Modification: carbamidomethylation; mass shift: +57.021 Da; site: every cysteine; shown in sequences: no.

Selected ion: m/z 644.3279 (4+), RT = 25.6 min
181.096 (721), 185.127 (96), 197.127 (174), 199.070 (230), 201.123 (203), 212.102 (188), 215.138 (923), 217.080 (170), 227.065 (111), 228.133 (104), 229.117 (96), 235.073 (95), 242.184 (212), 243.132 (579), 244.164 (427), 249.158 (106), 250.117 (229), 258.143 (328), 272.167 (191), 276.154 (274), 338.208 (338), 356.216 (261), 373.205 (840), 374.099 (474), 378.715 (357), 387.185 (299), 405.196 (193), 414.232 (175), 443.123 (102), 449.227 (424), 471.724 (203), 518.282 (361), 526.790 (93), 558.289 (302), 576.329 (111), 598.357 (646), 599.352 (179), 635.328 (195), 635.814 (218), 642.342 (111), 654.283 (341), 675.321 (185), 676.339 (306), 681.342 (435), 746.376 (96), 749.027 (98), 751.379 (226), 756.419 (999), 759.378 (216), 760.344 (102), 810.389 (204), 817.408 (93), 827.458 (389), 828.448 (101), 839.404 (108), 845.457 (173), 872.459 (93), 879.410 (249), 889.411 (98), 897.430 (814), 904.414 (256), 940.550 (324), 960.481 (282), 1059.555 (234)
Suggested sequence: M[Oxidation]SNRPGTLSLFGSGTPNKDPKPEK
Match probability: 90%
Molecular formula: C110H180N32O37S | Calculated mass: 2573.2908 Da | Intensity explained: 19% | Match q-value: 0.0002 | Taxon: Phaeodactylum tricornutum | Measured neutral mass: 2573.282 Da
Labelled peaks:
181.096 721 none
185.127 96 none
197.127 174 none
199.070 230 none
201.123 203 none
212.102 188 none
215.138 923 none
217.080 170 none
227.065 111 none
228.133 104 none
229.117 96 none
235.073 95 b2
242.184 212 none
243.132 579 none
244.164 427 none
249.158 106 none
250.117 229 none
258.143 328 y2-H2O
272.167 191 none
276.154 274 y2
338.208 338 none
356.216 261 none
373.205 840 y3
374.099 474 none
378.715 357 none
387.185 299 none
405.196 193 none
414.232 175 none
443.123 102 none
449.227 424 none
471.724 203 b9-H2O 2+
518.282 361 y9-NH3 2+
526.790 93 y9 2+
558.289 302 none
576.329 111 none
598.357 646 y5
599.352 179 none
635.328 195 none
635.814 218 none
642.342 111 none
654.283 341 none
675.321 185 none
676.339 306 none
681.342 435 none
746.376 96 none
749.027 98 none
751.379 226 y14 2+
756.419 999 none
759.378 216 none
760.344 102 b7
810.389 204 b16 2+
817.408 93 none
827.458 389 none
828.448 101 none
839.404 108 none
845.457 173 none
872.459 93 none
879.410 249 none
889.411 98 none
897.430 814 none
904.414 256 none
940.550 324 none
960.481 282 none
1059.555 234 none

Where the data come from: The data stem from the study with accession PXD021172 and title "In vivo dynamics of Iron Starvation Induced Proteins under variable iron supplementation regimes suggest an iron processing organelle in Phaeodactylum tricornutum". The sample was taken from Phaeodactylum tricornutum. Proteolysis: trypsin. Spectra from Q Exactive Plus.